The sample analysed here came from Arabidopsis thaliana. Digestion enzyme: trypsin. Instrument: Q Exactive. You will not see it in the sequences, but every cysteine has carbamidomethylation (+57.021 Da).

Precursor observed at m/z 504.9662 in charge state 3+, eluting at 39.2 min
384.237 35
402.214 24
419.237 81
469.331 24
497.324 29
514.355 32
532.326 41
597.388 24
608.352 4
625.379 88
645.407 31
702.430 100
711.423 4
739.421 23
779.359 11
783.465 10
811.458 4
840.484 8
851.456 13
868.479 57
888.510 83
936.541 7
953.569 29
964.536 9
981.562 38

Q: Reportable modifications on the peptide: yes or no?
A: Nope.

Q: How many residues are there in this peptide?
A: It has 12 residues.

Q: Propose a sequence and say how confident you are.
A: RLNLQWGLIPFR
ID confidence: 0.99

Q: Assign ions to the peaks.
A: 702.430: y6 | 625.379: b5 | 888.510: y7 | 419.237: y3 | 868.479: b7 | 532.326: y4 | 981.562: b8 | 384.237: b3 | 645.407: y5 | 953.569: a8 | 497.324: b4 | 402.214: y3-17 | 597.388: a5 | 851.456: b7-17 | 783.465: a6 | 964.536: b8-17 | 840.484: a7 | 811.458: b6 | 608.352: b5-17